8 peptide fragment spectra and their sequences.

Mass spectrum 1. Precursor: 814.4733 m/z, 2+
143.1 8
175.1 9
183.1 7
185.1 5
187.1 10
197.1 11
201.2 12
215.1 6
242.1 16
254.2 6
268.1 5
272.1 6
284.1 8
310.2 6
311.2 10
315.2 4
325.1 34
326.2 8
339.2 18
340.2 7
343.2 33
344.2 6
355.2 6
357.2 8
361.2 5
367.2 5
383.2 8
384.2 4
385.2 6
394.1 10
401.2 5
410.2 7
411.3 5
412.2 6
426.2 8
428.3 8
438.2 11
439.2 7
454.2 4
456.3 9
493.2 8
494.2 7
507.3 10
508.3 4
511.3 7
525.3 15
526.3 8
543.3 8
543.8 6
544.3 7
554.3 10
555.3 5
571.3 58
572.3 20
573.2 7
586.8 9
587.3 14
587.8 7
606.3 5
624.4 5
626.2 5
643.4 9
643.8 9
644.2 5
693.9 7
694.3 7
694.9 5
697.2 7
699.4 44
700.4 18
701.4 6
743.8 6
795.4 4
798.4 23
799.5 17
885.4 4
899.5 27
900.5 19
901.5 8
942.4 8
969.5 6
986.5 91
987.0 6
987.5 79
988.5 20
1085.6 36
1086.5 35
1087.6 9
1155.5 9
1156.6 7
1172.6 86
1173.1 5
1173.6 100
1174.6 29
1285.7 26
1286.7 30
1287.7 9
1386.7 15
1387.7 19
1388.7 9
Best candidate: AAVTLSVSTVKPLGER
Assignment confidence: confident, 99%
Competing matches: none close
Precursor mass error: +1.0 ppm | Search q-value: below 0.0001 | Observed mass: 1626.932 Da
Peak assignments: 143.1 is b(2) | 175.1 is y(1) | 242.1 is b(3) | 315.2 is a(4) | 325.1 is b(4)-H2O | 343.2 is b(4) | 361.2 is y(3) | 428.3 is a(5) | 438.2 is b(5)-H2O | 456.3 is b(5) | 525.3 is b(6)-H2O | 543.3 is b(6) | 554.3 is y(5)-NH3 | 571.3 is y(5) | 572.3 is y(5) iso1 | 587.3 is y(11)²⁺ | 624.4 is b(7)-H2O | 643.8 is y(12)²⁺ | 693.9 is y(13)²⁺ | 699.4 is y(6) | 700.4 is y(6) iso1 | 798.4 is y(7) | 899.5 is y(8) | 900.5 is y(8) iso1 | 969.5 is y(9)-NH3 | 986.5 is y(9) | 1085.6 is y(10) | 1155.5 is y(11)-NH3 | 1156.6 is y(11)-NH3 iso1 | 1172.6 is y(11) | 1285.7 is y(12) | 1386.7 is y(13)

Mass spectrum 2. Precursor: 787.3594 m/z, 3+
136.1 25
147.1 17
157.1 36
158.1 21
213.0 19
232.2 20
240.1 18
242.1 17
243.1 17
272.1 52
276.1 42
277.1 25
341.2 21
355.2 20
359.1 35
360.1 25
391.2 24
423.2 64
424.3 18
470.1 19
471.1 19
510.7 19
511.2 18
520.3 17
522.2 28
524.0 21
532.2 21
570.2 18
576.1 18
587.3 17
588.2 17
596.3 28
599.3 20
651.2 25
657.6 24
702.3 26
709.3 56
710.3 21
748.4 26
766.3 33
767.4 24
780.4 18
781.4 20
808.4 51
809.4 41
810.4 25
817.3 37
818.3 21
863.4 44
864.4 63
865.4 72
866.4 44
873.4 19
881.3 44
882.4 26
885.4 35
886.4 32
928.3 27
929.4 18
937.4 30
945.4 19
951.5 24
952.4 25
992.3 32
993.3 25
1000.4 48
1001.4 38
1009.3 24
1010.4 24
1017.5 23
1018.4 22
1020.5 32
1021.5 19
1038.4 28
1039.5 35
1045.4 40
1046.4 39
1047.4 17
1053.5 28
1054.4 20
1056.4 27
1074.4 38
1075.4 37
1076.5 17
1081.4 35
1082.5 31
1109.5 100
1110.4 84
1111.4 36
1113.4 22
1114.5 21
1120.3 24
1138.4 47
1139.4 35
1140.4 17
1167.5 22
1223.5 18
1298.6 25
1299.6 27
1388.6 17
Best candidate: YREM[Oxidation]LVETAIEQDDEVM[Oxidation]EK
Assignment confidence: confident, 99%
Competing matches: none close
Precursor mass error: +0.2 ppm | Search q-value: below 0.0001 | Observed mass: 2359.056 Da
Peak assignments: 147.1 is y(1) | 276.1 is y(2) | 355.2 is b(5)²⁺ | 423.2 is y(3) | 424.3 is y(3) iso1 | 522.2 is y(4) | 570.2 is y(9)²⁺ | 596.3 is b(4) | 651.2 is y(5) | 709.3 is b(5) | 710.3 is b(5) iso1 | 766.3 is y(6) | 780.4 is a(6) | 781.4 is p-H2O³⁺ | 808.4 is b(6) | 881.3 is y(7) | 882.4 is y(7) iso1 | 937.4 is b(7) | 1009.3 is y(8) | 1010.4 is a(8) | 1020.5 is b(8)-H2O | 1038.4 is b(8) | 1109.5 is b(9) | 1110.4 is b(9) iso1 | 1138.4 is y(9) | 1139.4 is y(9) iso1

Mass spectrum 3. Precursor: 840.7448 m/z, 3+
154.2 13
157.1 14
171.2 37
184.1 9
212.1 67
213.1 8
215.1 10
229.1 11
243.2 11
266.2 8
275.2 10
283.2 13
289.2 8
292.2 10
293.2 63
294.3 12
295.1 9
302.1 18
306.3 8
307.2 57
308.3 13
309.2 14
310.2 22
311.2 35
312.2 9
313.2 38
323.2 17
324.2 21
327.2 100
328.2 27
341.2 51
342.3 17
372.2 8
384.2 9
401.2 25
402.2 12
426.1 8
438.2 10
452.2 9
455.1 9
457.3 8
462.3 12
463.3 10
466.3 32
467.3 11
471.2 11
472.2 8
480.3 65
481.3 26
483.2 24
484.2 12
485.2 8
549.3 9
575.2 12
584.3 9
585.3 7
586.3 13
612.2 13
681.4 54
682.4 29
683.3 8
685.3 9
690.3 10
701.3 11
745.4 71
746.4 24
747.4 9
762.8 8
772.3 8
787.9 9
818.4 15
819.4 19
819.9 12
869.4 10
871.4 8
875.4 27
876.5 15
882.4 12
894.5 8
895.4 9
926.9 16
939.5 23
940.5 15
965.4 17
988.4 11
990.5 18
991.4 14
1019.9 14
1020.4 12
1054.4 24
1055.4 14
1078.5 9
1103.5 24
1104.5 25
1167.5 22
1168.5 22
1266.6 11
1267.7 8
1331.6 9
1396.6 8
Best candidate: GDPNVWDVLEEVIDGHPVM[Oxidation]LNR
Assignment confidence: confident, 99%
Competing matches: none close
Precursor mass error: +0.4 ppm | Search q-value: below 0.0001 | Observed mass: 2519.213 Da
Peak assignments: 157.1 is y(1)-H2O | 289.2 is y(2) | 384.2 is b(4) | 466.3 is y(12)³⁺ or b(5)-NH3 | 483.2 is b(5) | 549.3 is y(4) | 745.4 is y(6) | 746.4 is y(6) iso1 | 762.8 is y(13)²⁺ | 819.4 is y(14)²⁺ | 882.4 is y(7) | 939.5 is y(8) | 940.5 is y(8) iso1 | 1054.4 is y(9) | 1055.4 is y(9) iso1 | 1167.5 is y(10) | 1266.6 is y(11) | 1267.7 is y(11) iso1

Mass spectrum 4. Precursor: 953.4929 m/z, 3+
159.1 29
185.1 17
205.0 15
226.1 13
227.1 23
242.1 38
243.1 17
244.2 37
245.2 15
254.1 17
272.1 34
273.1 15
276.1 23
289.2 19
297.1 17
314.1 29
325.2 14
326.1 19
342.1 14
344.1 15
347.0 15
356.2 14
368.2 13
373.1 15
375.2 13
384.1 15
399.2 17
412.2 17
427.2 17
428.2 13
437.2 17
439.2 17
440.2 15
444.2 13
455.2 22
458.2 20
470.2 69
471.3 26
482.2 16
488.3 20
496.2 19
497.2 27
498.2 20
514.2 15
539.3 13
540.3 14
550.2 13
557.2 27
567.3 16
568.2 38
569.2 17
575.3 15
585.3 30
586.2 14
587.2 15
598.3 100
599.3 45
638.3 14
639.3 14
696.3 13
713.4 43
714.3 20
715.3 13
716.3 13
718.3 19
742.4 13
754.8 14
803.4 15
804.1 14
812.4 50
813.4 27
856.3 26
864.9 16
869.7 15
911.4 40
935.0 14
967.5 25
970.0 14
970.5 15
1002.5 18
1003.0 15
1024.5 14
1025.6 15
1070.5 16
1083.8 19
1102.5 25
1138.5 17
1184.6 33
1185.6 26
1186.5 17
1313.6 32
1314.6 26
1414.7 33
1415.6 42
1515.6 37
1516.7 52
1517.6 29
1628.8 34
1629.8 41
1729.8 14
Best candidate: SALQNAASIAGM[Oxidation]VLTTEC[Carbamidomethyl]IVVDKPEPK
Assignment confidence: confident, 99%
Competing matches: none close
Precursor mass error: +0.1 ppm | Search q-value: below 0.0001 | Observed mass: 2857.457 Da
Peak assignments: 159.1 is b(2) | 226.1 is y(2)-H2O | 227.1 is y(2)-NH3 | 244.2 is y(2) | 254.1 is b(3)-H2O | 272.1 is b(3) | 356.2 is y(3)-NH3 | 373.1 is y(3) | 470.2 is y(4) | 471.3 is y(4) iso1 | 496.2 is b(5)-H2O | 497.2 is b(5)-NH3 | 514.2 is b(5) | 567.3 is b(6)-H2O | 568.2 is b(6)-NH3 | 569.2 is b(6)-NH3 iso1 | 585.3 is b(6) | 586.2 is b(6) iso1 | 598.3 is y(5) | 599.3 is y(5) iso1 | 638.3 is b(7)-H2O | 639.3 is b(7)-NH3 | 696.3 is y(6)-NH3 | 713.4 is y(6) | 714.3 is y(6) iso1 | 812.4 is y(7) | 813.4 is y(7) iso1 | 856.3 is b(9) | 864.9 is y(15)²⁺ | 911.4 is y(8) | 967.5 is b(11)-NH3 | 1002.5 is y(18)²⁺ | 1024.5 is y(9) | 1102.5 is y(20)²⁺ | 1184.6 is y(10) | 1185.6 is y(10) iso1 | 1313.6 is y(11) | 1314.6 is y(11) iso1 | 1414.7 is y(12) | 1515.6 is y(13) | 1628.8 is y(14) | 1629.8 is y(14) iso1

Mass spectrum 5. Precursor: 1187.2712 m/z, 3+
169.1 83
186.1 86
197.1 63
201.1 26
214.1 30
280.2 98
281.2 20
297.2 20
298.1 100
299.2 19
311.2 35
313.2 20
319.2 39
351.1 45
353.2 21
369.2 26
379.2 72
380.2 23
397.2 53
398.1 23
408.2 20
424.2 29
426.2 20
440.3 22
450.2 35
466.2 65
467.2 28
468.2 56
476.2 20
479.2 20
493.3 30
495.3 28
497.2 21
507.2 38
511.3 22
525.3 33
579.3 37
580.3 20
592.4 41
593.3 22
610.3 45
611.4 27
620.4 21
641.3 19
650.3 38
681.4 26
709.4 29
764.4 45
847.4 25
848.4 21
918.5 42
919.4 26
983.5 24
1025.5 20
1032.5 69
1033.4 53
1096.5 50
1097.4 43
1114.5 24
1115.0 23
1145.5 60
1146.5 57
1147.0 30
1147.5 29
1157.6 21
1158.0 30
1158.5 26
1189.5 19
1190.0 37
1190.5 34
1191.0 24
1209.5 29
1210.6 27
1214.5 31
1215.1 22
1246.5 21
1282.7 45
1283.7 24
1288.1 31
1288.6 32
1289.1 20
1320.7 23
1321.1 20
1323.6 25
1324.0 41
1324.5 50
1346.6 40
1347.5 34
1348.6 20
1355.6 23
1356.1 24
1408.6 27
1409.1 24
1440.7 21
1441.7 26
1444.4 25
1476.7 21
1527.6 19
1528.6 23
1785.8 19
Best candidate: NVPVTVAGIAFLSGGQSIEQSSAHLNAM[Oxidation]NALFGSR
Assignment confidence: confident, 99%
Competing matches: none close
Precursor mass error: +0.8 ppm | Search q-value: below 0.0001 | Observed mass: 3558.792 Da
Peak assignments: 186.1 is a(2) | 214.1 is b(2) | 311.2 is b(3) | 319.2 is y(3) | 426.2 is b(9)²⁺ | 466.2 is y(4) | 493.3 is b(5)-H2O | 511.3 is b(5) | 579.3 is y(5) | 592.4 is b(6)-H2O | 610.3 is b(6) | 650.3 is y(6) | 681.4 is b(7) | 709.4 is y(13)²⁺ | 764.4 is y(7) | 847.4 is b(18)-H2O²⁺ | 1025.5 is y(19)²⁺ | 1096.5 is y(10) | 1097.4 is y(10) iso1 | 1190.0 is y(23)²⁺ | 1209.5 is y(11) | 1210.6 is y(11) iso1 | 1246.5 is y(24)²⁺ | 1346.6 is y(12) | 1347.5 is y(12) iso1 | 1355.6 is y(26)²⁺ | 1440.7 is y(28)²⁺

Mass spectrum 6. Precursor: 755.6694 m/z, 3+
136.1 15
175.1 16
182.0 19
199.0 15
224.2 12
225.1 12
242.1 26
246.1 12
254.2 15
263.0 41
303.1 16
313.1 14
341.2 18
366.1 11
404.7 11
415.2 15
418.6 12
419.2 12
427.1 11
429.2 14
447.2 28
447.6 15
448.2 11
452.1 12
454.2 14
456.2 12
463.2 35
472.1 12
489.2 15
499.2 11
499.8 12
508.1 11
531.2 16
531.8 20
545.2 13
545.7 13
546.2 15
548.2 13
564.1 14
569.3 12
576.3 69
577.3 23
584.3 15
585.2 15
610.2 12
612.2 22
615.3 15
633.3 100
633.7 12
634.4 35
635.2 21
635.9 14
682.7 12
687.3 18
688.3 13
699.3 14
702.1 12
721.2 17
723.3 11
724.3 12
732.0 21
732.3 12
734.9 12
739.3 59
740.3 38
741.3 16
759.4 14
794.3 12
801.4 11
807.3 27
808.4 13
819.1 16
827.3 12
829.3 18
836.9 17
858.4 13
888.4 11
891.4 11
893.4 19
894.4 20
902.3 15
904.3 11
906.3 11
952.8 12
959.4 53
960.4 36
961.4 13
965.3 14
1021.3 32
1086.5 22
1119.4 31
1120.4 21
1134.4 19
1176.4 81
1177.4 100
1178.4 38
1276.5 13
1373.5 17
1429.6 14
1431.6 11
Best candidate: DM[Oxidation]VHISHGPVGC[Carbamidomethyl]GYYSWAGR
Assignment confidence: confident, 99%
Competing matches: none close
Precursor mass error: -1.2 ppm | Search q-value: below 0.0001 | Observed mass: 2263.986 Da
Peak assignments: 136.1 is imm. Y | 175.1 is y(1) | 263.0 is b(2) | 303.1 is y(3) | 418.6 is b(7)²⁺ | 447.2 is b(8)²⁺ | 489.2 is y(4) | 499.2 is b(4) | 545.2 is b(10)²⁺ | 576.3 is y(5) | 577.3 is y(5) iso1 | 612.2 is b(5) | 687.3 is y(12)²⁺ | 699.3 is b(6) | 721.2 is y(6)-H2O | 739.3 is y(6) | 827.3 is y(15)²⁺ | 893.4 is b(8) | 902.3 is y(7) | 959.4 is y(8) | 960.4 is y(8) iso1 | 1119.4 is y(9) | 1120.4 is y(9) iso1 | 1176.4 is y(10) | 1429.6 is y(13)

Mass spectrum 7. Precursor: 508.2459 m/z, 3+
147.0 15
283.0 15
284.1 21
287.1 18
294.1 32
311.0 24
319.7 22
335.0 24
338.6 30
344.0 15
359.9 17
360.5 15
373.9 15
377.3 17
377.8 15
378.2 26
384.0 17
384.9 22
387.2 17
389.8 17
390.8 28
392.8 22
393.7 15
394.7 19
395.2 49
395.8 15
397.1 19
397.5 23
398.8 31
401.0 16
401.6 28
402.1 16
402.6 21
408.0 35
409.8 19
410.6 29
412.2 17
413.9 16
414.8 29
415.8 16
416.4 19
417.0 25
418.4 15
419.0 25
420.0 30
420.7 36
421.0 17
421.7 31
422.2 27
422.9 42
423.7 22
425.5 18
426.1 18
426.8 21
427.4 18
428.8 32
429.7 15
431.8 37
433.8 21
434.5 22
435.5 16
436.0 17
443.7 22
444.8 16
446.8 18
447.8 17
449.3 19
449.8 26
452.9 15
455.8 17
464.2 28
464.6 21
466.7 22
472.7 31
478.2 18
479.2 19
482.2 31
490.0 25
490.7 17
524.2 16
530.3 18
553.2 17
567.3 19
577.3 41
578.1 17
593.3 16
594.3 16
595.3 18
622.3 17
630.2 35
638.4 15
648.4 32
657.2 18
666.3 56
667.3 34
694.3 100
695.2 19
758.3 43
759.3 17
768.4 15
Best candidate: GVHTSIAVTDM[Oxidation]TM[Oxidation]K
Assignment confidence: confident, 99%
Competing matches: none close
Precursor mass error: -0.6 ppm | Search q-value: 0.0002 | Observed mass: 1521.716 Da
Peak assignments: 294.1 is y(2) or b(3) | 395.2 is y(3) or b(4) | 433.8 is b(9)²⁺ | 482.2 is b(5) | 524.2 is y(4)-H2O | 595.3 is b(6) | 657.2 is y(5) | 666.3 is b(7) | 758.3 is y(6) | 759.3 is y(6) iso1

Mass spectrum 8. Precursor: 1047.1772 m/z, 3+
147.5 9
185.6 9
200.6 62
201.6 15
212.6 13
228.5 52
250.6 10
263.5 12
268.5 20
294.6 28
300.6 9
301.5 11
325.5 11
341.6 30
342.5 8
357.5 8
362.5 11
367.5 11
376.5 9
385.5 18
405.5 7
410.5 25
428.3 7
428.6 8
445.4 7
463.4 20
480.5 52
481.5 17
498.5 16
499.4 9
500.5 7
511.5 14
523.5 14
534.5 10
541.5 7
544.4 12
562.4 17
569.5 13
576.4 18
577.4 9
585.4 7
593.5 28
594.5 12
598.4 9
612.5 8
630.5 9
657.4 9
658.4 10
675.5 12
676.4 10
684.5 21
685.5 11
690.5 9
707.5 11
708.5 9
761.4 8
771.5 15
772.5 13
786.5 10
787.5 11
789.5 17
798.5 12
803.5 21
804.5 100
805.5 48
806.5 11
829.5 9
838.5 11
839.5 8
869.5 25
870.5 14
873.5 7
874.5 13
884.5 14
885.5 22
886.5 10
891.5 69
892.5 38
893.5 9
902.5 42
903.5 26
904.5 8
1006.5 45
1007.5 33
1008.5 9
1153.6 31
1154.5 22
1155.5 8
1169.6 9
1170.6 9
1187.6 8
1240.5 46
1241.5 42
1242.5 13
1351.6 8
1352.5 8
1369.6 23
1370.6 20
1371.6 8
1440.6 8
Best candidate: NILSLM[Oxidation]DVPSTVLADNAESFDSPNLGEFK
Assignment confidence: confident, 99%
Competing matches: none close
Precursor mass error: +1.0 ppm | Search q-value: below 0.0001 | Observed mass: 3138.510 Da
Peak assignments: 428.3 is b(4) | 480.5 is y(4) | 481.5 is y(4) iso1 | 541.5 is b(5) | 576.4 is y(5)-NH3 | 577.4 is y(5)-NH3 iso1 | 593.5 is y(5) | 594.5 is y(5) iso1 | 690.5 is y(6)-NH3 | 707.5 is y(6) | 786.5 is y(7)-H2O or b(7)-NH3 | 787.5 is y(7)-NH3 | 803.5 is b(7) | 804.5 is y(7) | 805.5 is y(7) iso1 | 873.5 is y(8)-H2O | 874.5 is y(8)-NH3 or a(8) | 884.5 is b(8)-H2O | 885.5 is b(8)-NH3 | 886.5 is b(8)-NH3 iso1 | 891.5 is y(8) | 892.5 is y(8) iso1 | 902.5 is b(8) | 903.5 is b(8) iso1 | 1006.5 is y(9) | 1007.5 is y(9) iso1 | 1153.6 is y(10) | 1154.5 is y(10) iso1 | 1187.6 is b(11) | 1240.5 is y(11) | 1241.5 is y(11) iso1 | 1351.6 is y(12)-H2O | 1352.5 is y(12)-NH3 | 1369.6 is y(12) | 1370.6 is y(12) iso1 | 1440.6 is y(13)

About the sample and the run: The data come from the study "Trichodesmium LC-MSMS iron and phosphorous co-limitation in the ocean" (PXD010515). The sample originates from Trichodesmium erythraeum IMS101. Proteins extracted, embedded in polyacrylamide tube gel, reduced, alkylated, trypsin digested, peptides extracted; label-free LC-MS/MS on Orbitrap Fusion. Recorded for this sample: strain: IMS101. Proteins were subjected to digestion with trypsin. Tandem mass spectra were obtained on Orbitrap Fusion. The fragment scans are low resolution (about ±0.5 m/z).